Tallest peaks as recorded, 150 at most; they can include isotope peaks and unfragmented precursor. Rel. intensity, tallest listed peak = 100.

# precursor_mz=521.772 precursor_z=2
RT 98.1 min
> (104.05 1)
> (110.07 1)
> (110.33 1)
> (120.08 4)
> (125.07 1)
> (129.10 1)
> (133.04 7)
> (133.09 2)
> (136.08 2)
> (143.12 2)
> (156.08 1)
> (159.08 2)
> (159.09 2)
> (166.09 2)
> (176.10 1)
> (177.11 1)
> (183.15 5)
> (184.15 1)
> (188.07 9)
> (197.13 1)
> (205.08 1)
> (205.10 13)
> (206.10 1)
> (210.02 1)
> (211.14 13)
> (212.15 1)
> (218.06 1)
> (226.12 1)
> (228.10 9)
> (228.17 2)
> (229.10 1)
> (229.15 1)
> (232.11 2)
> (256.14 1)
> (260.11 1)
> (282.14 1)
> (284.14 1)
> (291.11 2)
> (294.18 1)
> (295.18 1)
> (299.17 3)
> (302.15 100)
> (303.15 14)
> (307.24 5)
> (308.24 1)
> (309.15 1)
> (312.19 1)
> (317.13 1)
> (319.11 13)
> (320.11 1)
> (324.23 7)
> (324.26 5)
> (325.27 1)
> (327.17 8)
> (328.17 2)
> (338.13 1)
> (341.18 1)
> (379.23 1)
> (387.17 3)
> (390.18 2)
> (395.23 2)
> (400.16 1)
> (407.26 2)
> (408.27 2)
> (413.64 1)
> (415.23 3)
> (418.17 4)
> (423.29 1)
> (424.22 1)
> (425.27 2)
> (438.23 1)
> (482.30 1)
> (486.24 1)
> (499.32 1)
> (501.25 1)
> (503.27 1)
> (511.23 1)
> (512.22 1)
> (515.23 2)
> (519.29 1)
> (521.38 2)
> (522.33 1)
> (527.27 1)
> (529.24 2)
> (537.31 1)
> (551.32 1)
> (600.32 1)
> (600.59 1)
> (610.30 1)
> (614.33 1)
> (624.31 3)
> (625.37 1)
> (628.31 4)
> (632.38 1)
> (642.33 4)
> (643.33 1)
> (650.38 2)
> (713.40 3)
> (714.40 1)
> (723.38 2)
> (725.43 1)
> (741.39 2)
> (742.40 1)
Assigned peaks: 133.04: immonium C(cam) | 159.08: b2 | 159.09: immonium W | 183.15: internal PL-CO | 184.15: internal PL-CO iso1 | 197.13: internal VP | 205.10: y1 | 206.10: y1 iso1 | 211.14: internal PL | 212.15: internal PL iso1 | 218.06: internal GC[Carbamidomethyl] | 232.11: internal C[Carbamidomethyl]V-CO | 260.11: internal C[Carbamidomethyl]V | 284.14: y2-H2O | 291.11: a3 | 302.15: y2 | 303.15: y2 iso1 | 317.13: internal GC[Carbamidomethyl]V | 319.11: b3 | 320.11: b3 iso1 | 324.23: internal PLL | 390.18: a4 | 400.16: b4-H2O | 415.23: y3 | 418.17: b4 | 423.29: internal VPLL | 515.23: b5 | 600.32: a6 | 610.30: b6-H2O | 625.37: y5 | 628.31: b6 | 713.40: a7 | 714.40: a7 iso1 | 723.38: b7-H2O | 741.39: b7 | 742.40: b7 iso1
Peptide matches:
1) TGC[Carbamidomethyl]VPLLPW, 99%
PTMs: carbamidomethylation on C3; Theoretical neutral mass: 1041.5317 Da; Explained intensity: 64%; Cleavages seen: 7 of 8; Source protein: Neurochondrin (NCDN, Q9UBB6); Location: 645-653; Protein's organism: Homo sapiens; Order taken from the database: T1-G2

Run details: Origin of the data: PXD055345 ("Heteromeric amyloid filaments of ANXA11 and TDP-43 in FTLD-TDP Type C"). Sample: Homo sapiens. Protease used: chymotrypsin. Data were collected with HCD fragmentation on Q Exactive Plus.